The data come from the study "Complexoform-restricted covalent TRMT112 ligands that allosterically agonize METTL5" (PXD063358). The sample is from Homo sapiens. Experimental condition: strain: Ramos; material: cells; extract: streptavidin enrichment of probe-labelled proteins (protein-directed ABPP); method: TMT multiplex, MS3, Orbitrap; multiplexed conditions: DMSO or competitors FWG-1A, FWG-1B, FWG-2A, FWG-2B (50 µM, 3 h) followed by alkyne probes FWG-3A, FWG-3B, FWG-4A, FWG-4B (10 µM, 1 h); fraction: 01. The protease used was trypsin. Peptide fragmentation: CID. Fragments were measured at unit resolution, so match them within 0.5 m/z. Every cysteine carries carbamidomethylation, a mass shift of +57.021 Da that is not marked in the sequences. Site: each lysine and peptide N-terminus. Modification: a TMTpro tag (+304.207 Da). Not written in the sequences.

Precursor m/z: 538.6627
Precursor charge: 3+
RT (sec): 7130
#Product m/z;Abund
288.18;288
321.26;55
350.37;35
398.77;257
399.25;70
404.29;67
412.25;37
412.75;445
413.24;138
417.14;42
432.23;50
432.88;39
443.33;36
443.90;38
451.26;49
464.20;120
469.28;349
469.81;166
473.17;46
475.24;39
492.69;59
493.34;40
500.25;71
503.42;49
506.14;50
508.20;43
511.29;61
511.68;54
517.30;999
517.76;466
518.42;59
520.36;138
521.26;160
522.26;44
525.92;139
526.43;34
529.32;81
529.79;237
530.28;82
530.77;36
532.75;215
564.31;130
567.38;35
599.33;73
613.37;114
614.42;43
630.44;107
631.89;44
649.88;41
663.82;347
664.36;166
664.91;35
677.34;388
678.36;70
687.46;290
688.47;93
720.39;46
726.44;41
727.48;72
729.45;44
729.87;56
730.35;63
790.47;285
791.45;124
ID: VLLGHLLM(ox)ELR
Est. probability: 99%
Competing matches: none in contention
Elemental formula: C67[13C]7H129N17[15N]2O18S; Bonds covered: 10 of 10; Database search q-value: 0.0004; Source protein: Fc receptor-like A (FCRLA, Q7L513); Location: 333-343; Observed mass: 1612.966 Da; Order not fixed by the main ion series: none
Matched peaks: 288.18 is y2 | 417.14 is y3 | 564.31 is y4 | 677.34 is y5 | 790.47 is y6 | 464.20 is y7 2+ | 404.29 is b1 | 517.30 is b2 | 630.44 is b3 | 687.46 is b4 | 412.75 is b5 2+ | 469.28 is b6 2+ | 525.92 is b7 2+ | 599.33 is b8 2+ | 663.82 is b9 2+ | 720.39 is b10 2+ | 399.25 is y3-H2O | 532.75 is parent-H2O 3+ | 678.36 is y5 isotope | 688.47 is b4 isotope | 791.45 is y6 isotope